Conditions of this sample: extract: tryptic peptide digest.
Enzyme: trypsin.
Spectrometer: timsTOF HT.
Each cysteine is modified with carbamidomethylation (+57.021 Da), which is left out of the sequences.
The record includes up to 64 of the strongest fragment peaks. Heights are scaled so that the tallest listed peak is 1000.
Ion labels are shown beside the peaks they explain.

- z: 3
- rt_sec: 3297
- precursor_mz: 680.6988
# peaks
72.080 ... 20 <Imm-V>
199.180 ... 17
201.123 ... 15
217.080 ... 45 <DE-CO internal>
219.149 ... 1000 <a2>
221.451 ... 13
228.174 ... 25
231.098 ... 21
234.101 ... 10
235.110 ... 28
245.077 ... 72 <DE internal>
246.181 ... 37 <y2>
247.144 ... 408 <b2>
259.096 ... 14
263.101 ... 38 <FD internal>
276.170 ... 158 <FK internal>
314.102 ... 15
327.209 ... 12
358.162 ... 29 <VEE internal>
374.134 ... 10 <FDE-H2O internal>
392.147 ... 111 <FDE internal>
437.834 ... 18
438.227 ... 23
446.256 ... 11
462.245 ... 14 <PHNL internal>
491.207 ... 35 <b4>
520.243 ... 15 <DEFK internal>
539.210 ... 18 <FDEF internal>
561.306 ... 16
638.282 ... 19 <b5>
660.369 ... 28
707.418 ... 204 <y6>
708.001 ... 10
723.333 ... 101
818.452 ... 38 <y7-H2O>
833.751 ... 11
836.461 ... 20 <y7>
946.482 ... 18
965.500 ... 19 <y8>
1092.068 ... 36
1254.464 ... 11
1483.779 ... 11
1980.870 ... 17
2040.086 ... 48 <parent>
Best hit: VFDEFKPLVEEPHNLVK
Probability: 0.90
Calculated monoisotopic mass: 2039.0728 Da
Mass error: +0.9 ppm
Share of listed intensity explained: 83%
Bonds covered: 7 of 16
Protein: Albumin (ALB, P49064)
Residues: 397-413
Peptide ends: one end was not made by the enzyme